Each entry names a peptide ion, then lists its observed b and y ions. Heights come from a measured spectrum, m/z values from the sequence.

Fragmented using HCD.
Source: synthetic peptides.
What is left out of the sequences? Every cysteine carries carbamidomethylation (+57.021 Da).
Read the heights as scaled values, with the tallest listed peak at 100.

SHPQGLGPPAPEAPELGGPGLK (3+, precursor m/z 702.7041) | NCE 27
147.113 1 y1
225.098 5 b2
339.172 3 b7++
387.698 30 b8++
414.271 2 y4
434.250 32 y9++
436.225 21 b9++
450.210 1 b4
469.769 9 y10++
471.293 3 y5
471.743 12 b10++
520.270 5 b11++
528.314 9 y6
582.817 100 y12++
584.791 11 b12++
620.309 23 b13++
620.315 23 b6
641.398 9 y7
677.337 36 b7
715.388 10 y15++
733.357 1 b15++
743.899 3 y16++
770.441 5 y8
774.389 6 b8
789.899 1 b16++
867.493 82 y9
871.442 1 b9
938.531 23 y10
941.507 3 y20++
942.479 98 b10
1067.573 11 y11
1164.626 45 y12
1168.575 4 b12
1235.663 3 y13
1239.612 12 b13
1332.716 5 y14

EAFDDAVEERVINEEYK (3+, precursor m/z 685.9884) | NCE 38
147.113 84 y1
201.087 40 b2
310.176 100 y2
439.219 5 y3
525.783 4 y8++
590.304 13 y9++
654.825 14 y10++
682.304 16 y5
704.359 6 y11++
739.878 28 y12++
795.388 4 y6
797.391 21 y13++
854.905 37 y14++
1308.643 5 y10

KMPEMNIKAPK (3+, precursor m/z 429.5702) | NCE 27
147.113 20 y1
244.166 16 y2
260.143 5 b2
278.694 1 y5++
315.203 9 y3
335.716 1 y6++
401.236 3 y7++
443.298 9 y4
465.758 3 y8++
486.238 6 b4
514.284 100 y9++
522.272 3 b9++
556.382 3 y5
579.804 17 y10++
617.279 2 b5
670.425 7 y6
731.321 3 b6
801.465 10 y7
844.406 2 b7
930.508 6 y8
1027.560 3 y9

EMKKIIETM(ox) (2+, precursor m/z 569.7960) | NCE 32
166.053 100 y1
261.090 2 b2
267.101 54 y2
389.185 2 b3
396.144 4 y3
439.754 4 y7++
487.273 3 b8++
505.275 5 y8++
509.228 5 y4
517.280 5 b4
622.312 2 y5
630.364 11 b5
743.448 13 b6
750.407 8 y6
872.491 9 b7
878.502 10 y7
973.539 9 b8

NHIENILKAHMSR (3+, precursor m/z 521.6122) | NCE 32
175.119 61 y1
252.109 67 b2
262.151 11 y2
265.629 13 y4++
301.147 11 y5++
365.193 39 b3
365.195 39 y6++
393.191 20 y3
494.236 11 b4
530.250 56 y4
599.822 44 y10++
601.287 100 y5
608.279 38 b5
656.364 79 y11++
721.363 47 b6
729.382 74 y6
834.447 19 b7
842.466 32 y7

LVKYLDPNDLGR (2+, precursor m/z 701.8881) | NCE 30
175.119 3 y1
213.160 8 b2
232.140 2 y2
341.255 6 b3
345.224 14 y3
460.251 1 y4
504.318 21 b4
574.294 2 y5
595.812 74 y10++
617.402 8 b5
645.346 9 y11++
671.347 100 y6
732.429 13 b6
786.374 28 y7
899.458 37 y8
1058.552 2 b9
1062.521 53 y9
1190.616 16 y10

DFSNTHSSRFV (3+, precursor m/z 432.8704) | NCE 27
118.086 7 y1
263.103 5 b2
366.693 16 y6++
417.217 14 y7++
421.256 2 y3
474.238 12 y8++
508.288 6 y4
517.754 100 y9++
591.289 6 y10++
595.320 30 y5
732.379 16 y6
833.426 8 y7